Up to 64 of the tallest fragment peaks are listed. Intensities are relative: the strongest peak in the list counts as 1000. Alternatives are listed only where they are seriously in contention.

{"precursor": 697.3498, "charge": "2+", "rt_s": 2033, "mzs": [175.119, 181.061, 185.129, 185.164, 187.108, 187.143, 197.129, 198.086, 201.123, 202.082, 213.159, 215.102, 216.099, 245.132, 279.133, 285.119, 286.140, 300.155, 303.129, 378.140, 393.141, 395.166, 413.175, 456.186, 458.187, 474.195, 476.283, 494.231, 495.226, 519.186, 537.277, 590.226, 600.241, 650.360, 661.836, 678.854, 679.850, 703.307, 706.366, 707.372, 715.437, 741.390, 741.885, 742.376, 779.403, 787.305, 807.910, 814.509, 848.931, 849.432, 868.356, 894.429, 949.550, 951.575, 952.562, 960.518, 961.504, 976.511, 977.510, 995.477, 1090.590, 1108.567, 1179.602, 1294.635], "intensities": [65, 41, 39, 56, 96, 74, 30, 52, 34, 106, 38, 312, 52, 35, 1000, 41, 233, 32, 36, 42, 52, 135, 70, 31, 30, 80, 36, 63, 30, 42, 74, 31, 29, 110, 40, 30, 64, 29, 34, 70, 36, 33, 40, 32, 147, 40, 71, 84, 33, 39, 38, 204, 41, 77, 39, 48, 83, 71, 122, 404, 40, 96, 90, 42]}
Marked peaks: 175.12 -> y1, 537.28 -> y4, 650.36 -> y5, 779.40 -> y6, 894.43 -> y7, 995.48 -> y8, 1108.57 -> y9, 1179.60 -> y10, 1294.64 -> y11, 215.10 -> b2, 286.14 -> b3, 187.11 -> a2, 300.16 -> int(DAL)
Interpretation: VDALTDEINFTR
Conf.: confident, 99%
Elemental formula: C60H96N16O22
Theoretical neutral mass: 1392.6885 Da
Mass error: -2.5 ppm
Intensity explained: 35%
Cleavages seen: 9 of 11

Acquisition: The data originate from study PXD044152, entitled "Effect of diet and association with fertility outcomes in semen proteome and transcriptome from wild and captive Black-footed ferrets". Origin (species): Mustela nigripes. The enzyme used for digestion was trypsin.